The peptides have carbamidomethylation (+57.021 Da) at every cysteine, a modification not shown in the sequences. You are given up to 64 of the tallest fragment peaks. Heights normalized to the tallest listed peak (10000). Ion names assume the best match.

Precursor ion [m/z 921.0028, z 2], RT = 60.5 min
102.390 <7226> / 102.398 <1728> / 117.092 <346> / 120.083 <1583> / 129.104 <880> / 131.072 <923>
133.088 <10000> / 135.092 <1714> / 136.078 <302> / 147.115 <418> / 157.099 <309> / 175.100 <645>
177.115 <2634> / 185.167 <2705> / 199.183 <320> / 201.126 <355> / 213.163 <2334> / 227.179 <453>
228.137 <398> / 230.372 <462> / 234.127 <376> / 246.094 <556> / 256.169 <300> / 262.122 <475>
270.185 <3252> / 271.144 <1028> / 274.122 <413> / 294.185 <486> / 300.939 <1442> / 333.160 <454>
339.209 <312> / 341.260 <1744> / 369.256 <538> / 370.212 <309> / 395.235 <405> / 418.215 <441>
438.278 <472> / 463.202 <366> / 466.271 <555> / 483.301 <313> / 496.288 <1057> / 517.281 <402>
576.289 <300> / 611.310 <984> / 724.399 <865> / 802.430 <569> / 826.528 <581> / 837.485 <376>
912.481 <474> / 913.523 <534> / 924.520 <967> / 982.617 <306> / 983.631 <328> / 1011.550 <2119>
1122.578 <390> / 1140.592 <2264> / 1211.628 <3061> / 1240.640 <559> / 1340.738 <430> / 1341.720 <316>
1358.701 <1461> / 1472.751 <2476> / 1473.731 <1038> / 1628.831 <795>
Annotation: y1 +K = 147.115 | y2 +F = 294.185 | y3 +T = 395.235 | y4 +T = 496.288 | y5 +D = 611.310 | y6 +L = 724.399 | y7 +I = 837.485 | y8 +S = 924.520 | y9 +S = 1011.550 | y10 +E = 1140.592 | y11 +A = 1211.628 | y12 +F = 1358.701 | y13 +N = 1472.751 | y15 +GV = 1628.831 | b2 +IV = 213.163 | b3 +G = 270.185 | b4 +V = 369.256 | b5 +N = 483.301 | y1-H2O = 129.104 | y10-H2O = 1122.578 | b5-NH3 = 466.271 | a2 = 185.167 | a4 = 341.260 | prec-NH3++ = 912.481 | int VGV = 256.169 | int GVN = 271.144 | int NFA = 333.160 | int VGVN = 370.212 | int GVNF = 418.215 | F immonium = 120.083
Putative peptide: IVGVNFAESSILDTTFK (confidence 99%)
Modified residues: none; Chemical formula: C84H133N19O27; Error: +15.9 ppm; Bonds covered: 15 of 16; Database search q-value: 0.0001; Order taken from the database: I1-V2

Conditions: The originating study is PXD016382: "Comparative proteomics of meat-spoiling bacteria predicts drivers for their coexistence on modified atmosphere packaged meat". The sample: material: bacterial cells; medium: meat simulation medium; time: exponential growth phase. The proteins were cleaved with trypsin. The mass spectrometer used was Q Exactive HF-X, with HCD as the fragmentation method.